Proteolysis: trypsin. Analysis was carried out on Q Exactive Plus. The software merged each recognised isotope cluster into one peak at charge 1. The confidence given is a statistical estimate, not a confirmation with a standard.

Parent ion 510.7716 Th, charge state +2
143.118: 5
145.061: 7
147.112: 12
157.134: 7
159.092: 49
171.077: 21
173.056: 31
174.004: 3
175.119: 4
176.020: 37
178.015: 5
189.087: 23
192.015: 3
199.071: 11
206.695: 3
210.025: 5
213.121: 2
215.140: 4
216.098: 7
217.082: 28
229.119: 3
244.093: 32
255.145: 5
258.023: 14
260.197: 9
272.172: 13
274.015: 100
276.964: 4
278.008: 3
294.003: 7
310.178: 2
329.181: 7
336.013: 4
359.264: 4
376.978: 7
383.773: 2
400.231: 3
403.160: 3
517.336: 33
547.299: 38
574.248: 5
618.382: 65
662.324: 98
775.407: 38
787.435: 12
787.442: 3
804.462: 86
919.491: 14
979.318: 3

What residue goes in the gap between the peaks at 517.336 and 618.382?
It works out to 101.046, which fits threonine (T) (residue mass 101.048).

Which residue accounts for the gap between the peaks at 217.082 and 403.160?
Delta = 186.078; match: tryptophan (W) (residue mass 186.079).

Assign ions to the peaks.
147.11,y1
159.09,imm W
189.09,a2
199.07,b2-H2O
217.08,b2
260.20,y2
359.26,y3
403.16,b3
517.34,y5
618.38,y6
787.44,y7-NH3
804.46,y7
919.49,y8

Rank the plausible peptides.
TDWTGTVLK, probability 0.99

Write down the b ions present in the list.
b2 and b3.

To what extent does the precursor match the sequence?
The calculated value is m/z 510.7717, and the resulting error is -0.1 ppm.

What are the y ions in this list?
y1, y2, y3, y5, y6, y7 and y8.